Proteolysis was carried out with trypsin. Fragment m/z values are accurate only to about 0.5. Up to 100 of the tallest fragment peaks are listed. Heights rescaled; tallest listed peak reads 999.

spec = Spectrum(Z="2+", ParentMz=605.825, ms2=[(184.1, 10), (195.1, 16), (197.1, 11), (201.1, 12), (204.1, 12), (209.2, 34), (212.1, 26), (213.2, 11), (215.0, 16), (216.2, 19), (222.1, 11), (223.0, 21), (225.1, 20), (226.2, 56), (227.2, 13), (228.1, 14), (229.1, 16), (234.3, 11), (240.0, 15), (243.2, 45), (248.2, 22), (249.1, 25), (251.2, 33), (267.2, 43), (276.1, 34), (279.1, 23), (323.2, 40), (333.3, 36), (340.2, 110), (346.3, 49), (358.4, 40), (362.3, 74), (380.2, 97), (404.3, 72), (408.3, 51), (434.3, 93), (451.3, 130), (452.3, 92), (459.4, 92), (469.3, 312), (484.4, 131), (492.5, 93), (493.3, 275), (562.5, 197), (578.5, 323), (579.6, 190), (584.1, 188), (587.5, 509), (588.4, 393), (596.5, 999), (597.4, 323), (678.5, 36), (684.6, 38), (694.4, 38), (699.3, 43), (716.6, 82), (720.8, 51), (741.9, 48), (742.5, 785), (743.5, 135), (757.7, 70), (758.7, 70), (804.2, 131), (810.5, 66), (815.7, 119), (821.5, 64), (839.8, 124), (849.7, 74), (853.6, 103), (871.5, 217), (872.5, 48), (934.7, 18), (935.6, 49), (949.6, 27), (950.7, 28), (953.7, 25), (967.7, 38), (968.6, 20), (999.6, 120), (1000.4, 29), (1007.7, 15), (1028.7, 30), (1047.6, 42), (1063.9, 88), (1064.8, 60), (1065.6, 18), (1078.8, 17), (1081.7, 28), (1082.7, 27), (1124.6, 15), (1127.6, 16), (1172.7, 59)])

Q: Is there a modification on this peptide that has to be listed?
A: No, nothing to report.

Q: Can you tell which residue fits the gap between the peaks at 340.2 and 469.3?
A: Observed difference: 129.1. Matching residue: glutamate (E). Residue mass: 129.0.

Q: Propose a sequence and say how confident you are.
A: PNKEPQIQEK, probability 99%

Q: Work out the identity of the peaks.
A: b(2)+ 212.1, y(2)+ 276.1, b(3)+ 340.2, y(3)+ 404.3, b(4)-H2O+ 451.3, b(4)+ 469.3, precursor-H2O++ 596.5, b(6)+ 694.4, y(6)+ 742.5, y(6)+ isotope 743.5, y(7)+ 871.5, y(7)+ isotope 872.5, b(8)+ 935.6, y(8)+ 999.6, y(8)+ isotope 1000.4, b(9)-NH3+ 1047.6

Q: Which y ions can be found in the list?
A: y2, y3, y6, y7 and y8.

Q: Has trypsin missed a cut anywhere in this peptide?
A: 1 missed: after K3.

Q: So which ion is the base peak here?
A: The ion at m/z 596.5 is precursor-H2O++, corresponding to the whole peptide after loss of water.

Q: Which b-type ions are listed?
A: b2, b3, b4, b6 and b8.